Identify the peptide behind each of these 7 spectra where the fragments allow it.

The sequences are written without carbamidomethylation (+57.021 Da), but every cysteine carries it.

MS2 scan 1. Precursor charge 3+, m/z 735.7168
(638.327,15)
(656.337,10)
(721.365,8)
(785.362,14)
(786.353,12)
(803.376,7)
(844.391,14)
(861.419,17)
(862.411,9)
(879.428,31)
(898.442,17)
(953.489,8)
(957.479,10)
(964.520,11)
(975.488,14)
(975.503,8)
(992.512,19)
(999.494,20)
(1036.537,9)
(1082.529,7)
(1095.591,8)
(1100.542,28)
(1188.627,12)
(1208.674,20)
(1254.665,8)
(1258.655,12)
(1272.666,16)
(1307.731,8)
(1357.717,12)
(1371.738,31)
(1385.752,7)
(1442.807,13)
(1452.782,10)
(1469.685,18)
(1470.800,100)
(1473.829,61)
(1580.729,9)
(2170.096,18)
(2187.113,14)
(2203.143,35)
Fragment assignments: 638.327 y5+, 721.365 y6-CH4SO+, 785.362 y6+, 861.419 b9-H2O+, 879.428 b9+, 898.442 y7+, 964.520 a10+, 975.488 b10-NH3+, 992.512 b10+, 999.494 y8+, 1036.537 y9-CH4SO+, 1082.529 y9-H2O+, 1100.542 y9+, 1188.627 b12-H2O+
Best match: QLGAHSPSTLLTTLM[Oxidation]FFNT[Dehydrated]K
Chance of being right: 20%
Other contenders: QLGAHSPSTLLTT[Dehydrated]LM[Oxidation]FFNTK [15%]
These differ only in where the modification sits.

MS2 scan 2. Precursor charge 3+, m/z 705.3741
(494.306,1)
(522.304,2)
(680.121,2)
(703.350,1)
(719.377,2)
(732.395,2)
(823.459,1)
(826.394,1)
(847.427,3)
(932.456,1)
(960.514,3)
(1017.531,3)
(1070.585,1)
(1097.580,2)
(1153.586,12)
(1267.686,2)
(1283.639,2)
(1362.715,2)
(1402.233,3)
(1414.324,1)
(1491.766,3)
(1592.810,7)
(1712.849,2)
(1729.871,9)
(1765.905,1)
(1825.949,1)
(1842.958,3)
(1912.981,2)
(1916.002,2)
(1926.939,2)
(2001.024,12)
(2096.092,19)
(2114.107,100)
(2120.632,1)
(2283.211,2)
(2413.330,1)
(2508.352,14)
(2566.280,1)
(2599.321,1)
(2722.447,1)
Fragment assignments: 494.306 a5+, 522.304 b5+, 823.459 b8+, 847.427 y8+, 960.514 b9+, 1017.531 y10+, 1097.580 b10+, 1267.686 b12+, 1491.766 y14+, 1592.810 y15+, 1712.849 y16-NH3+, 1729.871 y16+, 1765.905 b17+, 1842.958 y17+, 2001.024 y19+, 2114.107 parent+
Best match: LSAIHTSLHHGIQAQNGTTK
Chance of being right: 99%

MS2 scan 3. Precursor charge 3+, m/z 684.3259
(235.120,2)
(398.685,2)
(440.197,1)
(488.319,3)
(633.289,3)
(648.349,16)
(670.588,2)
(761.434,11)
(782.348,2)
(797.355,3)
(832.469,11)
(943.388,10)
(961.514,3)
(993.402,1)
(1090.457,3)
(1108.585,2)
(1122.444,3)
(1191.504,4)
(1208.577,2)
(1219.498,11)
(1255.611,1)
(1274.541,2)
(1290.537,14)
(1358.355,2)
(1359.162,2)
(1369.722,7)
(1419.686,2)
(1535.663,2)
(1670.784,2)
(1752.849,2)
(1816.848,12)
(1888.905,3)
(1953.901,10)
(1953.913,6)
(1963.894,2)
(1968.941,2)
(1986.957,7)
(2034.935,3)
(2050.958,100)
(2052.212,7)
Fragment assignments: 235.120 b2+, 488.319 y4+, 633.289 b5+, 648.349 y5+, 761.434 y6+, 832.469 y7+, 943.388 b7+, 961.514 y8+, 1090.457 b8+, 1108.585 y9+, 1191.504 a9+, 1219.498 b9+, 1255.611 y10+, 1290.537 b10+, 1752.849 y14-CH4SO+, 1816.848 y14+, 1953.913 y15+, 2050.958 parent+
Best match: PHFNHYM[Oxidation]FEAICLSIR
Chance of being right: 99%

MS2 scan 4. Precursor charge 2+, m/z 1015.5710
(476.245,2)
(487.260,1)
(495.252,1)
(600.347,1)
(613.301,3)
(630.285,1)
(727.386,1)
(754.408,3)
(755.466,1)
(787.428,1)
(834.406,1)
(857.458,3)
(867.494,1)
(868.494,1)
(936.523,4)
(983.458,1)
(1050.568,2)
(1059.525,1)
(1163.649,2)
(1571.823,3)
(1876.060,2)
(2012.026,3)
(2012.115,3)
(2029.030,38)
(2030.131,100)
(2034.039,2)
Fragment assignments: 476.245 y6+, 495.252 b6-H2O+, 613.301 y7+, 754.408 b8+, 867.494 b9+, 936.523 y10+, 1050.568 y11+, 1163.649 y12+, 1876.060 y19+, 2030.131 parent+
Best match: GPSASLQLLLNPLLHGGASGK
Chance of being right: 90%

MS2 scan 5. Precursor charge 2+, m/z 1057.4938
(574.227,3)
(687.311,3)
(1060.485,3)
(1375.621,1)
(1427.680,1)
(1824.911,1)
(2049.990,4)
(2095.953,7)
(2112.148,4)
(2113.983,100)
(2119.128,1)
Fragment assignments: 574.227 b5+, 687.311 b6+, 1427.680 y12+, 1824.911 y16+, 2113.983 parent+
Best match: CEGQVLPEM[Oxidation]EIHLQTDAK
Chance of being right: 55%

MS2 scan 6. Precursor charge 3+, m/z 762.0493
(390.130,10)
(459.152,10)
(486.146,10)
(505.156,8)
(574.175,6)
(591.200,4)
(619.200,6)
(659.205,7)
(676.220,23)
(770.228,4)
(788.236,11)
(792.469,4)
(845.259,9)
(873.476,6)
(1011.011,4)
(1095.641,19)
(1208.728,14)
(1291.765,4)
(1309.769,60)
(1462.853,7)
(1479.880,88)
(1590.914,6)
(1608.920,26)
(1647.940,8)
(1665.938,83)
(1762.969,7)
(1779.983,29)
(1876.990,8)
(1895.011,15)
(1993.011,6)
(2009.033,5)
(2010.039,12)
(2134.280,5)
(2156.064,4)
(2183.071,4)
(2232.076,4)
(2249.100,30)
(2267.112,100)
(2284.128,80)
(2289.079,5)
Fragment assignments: 390.130 b3+, 505.156 b4+, 591.200 a5+, 619.200 b5+, 676.220 b6+, 788.236 b7-NH3+, 792.469 y7+, 845.259 b8-NH3+, 1095.641 y9+, 1208.728 y10+, 1291.765 y11-H2O+, 1309.769 y11+, 1462.853 y13-NH3+, 1479.880 y13+, 1590.914 y14-H2O+, 1608.920 y14+, 1647.940 y15-H2O+, 1665.938 y15+, 1762.969 y16-NH3+, 1779.983 y16+, 1876.990 y17-H2O+, 1895.011 y17+, 1993.011 y18-NH3+, 2010.039 y18+, 2156.064 y19-NH3+, 2284.128 parent+
Best match: [Glu->pyro-Glu]-EYDDNGEGITIFRPLHLANK
Chance of being right: 70%

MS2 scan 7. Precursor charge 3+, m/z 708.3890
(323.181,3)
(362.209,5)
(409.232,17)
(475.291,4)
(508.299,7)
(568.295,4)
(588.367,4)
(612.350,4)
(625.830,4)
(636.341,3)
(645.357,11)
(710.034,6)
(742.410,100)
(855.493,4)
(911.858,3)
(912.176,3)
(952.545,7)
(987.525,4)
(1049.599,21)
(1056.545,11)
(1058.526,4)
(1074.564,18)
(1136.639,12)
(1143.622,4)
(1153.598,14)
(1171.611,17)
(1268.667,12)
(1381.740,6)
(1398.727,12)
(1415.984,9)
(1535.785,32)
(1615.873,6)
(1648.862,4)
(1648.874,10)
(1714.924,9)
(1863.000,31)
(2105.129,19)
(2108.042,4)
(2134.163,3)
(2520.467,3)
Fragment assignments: 323.181 y5++, 362.209 b3+, 409.232 y3+, 475.291 b4+, 508.299 y4+, 568.295 int(PHVPH), 625.830 b11-H2O++, 645.357 y5+, 742.410 y6+, 855.493 y7+, 952.545 y8+, 987.525 b8+, 1049.599 y9+, 1056.545 b9-H2O+, 1074.564 b9+, 1136.639 y10+, 1143.622 a10+, 1153.598 b10-H2O+, 1171.611 b10+, 1268.667 b11+, 1381.740 b12+, 1398.727 y12+, 1535.785 y13+, 1615.873 b14+, 1648.874 y14+, 1714.924 b15+, 1863.000 y16+
Best match: FLTLLHFDSPPIPHVPHR
Chance of being right: 99%

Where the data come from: Source organism: Mus musculus. Enzyme used for proteolysis: trypsin. Spectra from timsTOF Pro. Fragment peaks have been charge-reduced to 1+ wherever their charge could be determined.